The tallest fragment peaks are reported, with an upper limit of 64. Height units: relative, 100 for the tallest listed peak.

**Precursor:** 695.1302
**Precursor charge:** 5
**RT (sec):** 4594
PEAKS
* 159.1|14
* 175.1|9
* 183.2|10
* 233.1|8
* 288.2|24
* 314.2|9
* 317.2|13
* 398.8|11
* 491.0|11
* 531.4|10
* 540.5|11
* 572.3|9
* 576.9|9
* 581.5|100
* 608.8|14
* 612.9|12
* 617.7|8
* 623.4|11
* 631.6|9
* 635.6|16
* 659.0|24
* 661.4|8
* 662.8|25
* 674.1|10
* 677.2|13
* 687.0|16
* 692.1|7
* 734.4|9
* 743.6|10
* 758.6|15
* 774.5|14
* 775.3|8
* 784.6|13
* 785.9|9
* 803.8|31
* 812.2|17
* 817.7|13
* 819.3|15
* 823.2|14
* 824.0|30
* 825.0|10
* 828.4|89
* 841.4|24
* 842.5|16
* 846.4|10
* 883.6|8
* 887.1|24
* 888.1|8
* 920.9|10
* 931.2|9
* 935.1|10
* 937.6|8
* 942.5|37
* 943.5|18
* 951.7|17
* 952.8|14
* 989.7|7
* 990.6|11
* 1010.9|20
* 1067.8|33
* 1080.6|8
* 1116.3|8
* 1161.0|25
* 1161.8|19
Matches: {"[Formyl]-YPIEHGIVTNWDDMEKIWHHTFYNELR": "75%"}
Ion assignments: y1 = 175.1; y2 = 288.2; y6 = 841.4; y7 = 942.5; y8++ = 540.5; y9++ = 608.8; y11++ = 758.6; y13++ = 887.1; y14+++ = 635.6; y16++ = 1067.8; y17++ = 1161.0; y18+++ = 812.2; b8 = 937.6; b10++ = 576.9; y4 or b4 = 531.4; immonium W = 159.1; y6 M+1 = 842.5; y7 M+1 = 943.5

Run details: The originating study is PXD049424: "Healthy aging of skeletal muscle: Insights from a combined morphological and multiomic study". Species sampled: Homo sapiens. Label-free proteomic profiling of healthy human skeletal muscle biopsies from two groups, to describe molecular differences in muscle under physiological conditions. The proteomes of the two groups were compared as part of a combined morphological, transcriptomic and proteomic study. The sample: material: skeletal muscle biopsy; clinical group: healthy (no neuromuscular disorder); extract: whole tissue protein lysate, tryptic digest. The protein sample was treated with trypsin for digestion. Instrument and fragmentation method: Orbitrap Fusion Lumos, HCD. The fragment scans are low resolution (about ±0.5 m/z).